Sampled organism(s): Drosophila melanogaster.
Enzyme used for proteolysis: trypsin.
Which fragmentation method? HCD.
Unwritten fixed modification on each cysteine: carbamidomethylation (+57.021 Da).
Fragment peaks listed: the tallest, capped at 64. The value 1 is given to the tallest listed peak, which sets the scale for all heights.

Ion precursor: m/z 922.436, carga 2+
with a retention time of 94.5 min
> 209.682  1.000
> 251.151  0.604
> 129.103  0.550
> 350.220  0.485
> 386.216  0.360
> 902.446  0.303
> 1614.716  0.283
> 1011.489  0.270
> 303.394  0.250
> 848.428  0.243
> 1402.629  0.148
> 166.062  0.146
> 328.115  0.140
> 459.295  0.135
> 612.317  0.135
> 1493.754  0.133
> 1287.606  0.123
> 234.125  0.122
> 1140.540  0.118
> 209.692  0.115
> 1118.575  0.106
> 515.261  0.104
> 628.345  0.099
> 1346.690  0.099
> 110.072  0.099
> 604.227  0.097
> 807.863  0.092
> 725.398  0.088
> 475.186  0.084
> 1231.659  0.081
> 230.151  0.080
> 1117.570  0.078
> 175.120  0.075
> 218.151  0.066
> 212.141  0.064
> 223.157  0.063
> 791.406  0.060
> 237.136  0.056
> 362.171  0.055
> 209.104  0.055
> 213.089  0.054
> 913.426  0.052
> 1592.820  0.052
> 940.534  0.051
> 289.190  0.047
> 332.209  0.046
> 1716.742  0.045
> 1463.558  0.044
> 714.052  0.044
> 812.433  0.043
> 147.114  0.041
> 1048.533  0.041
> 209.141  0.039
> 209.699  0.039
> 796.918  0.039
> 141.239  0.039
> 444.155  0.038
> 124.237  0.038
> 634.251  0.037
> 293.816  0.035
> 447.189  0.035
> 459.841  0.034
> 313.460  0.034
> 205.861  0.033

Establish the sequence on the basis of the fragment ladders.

A precursor at m/z 922.436 with charge 2+ means a neutral mass of 1842.857 Da.

y series | from C-terminus | start H2O + H+ (19.018):
y1 175.120: +156.102 = R
y3 386.216: +211.096 = tentatively N + P, order unknown
y4 515.261: +129.045 = E
y5 628.345: +113.084 = L/I
y6 791.406: +163.061 = Y
y7 848.428: +57.022 = G
y8 1011.489: +163.061 = Y
y9 1140.540: +129.051 = E
y10 1287.606: +147.066 = F
y11 1402.629: +115.023 = D
y13 1614.716: +212.087 = tentatively D + P, order unknown
Difference between MH+ and the last y ion: 229.15 = tentatively K + T, order unknown

These steps get as far as [gap 229.15][gap 212.087]DFEYGYLE[gap 211.096]R, leaving the gaps open. L is written for L/I.

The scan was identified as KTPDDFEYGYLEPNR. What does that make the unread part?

Gap 229.15 -> KT (229.143)
Gap 212.087 -> PD (212.080)
Gap 211.096 -> PN (211.096)
Peptide mass: 1842.842 Da (calculated).

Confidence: confident
Peak labels: 175.120 (y1), 212.141 (b2-H2O), 230.151 (b2), 328.115 (int. PDD), 386.216 (y3), 475.186 (int. PDDF), 515.261 (y4), 604.227 (int. PDDFE), 628.345 (y5), 791.406 (y6), 807.863 (y13²⁺), 848.428 (y7), 913.426 (parent-H2O²⁺), 1011.489 (y8), 1140.540 (y9), 1287.606 (y10), 1402.629 (y11), 1614.716 (y13)
Looks chimeric with: LHVFDISKPACDGLAAK/2 at m/z 921.49, with 147.114 (y1), 218.151 (y2), 251.151 (b2), 289.190 (y3), 350.220 (b3), 459.295 (y5), 612.317 (b5), 725.398 (b6), 812.433 (b7), 902.446 (y9), 940.534 (b8), 1117.570 (y11)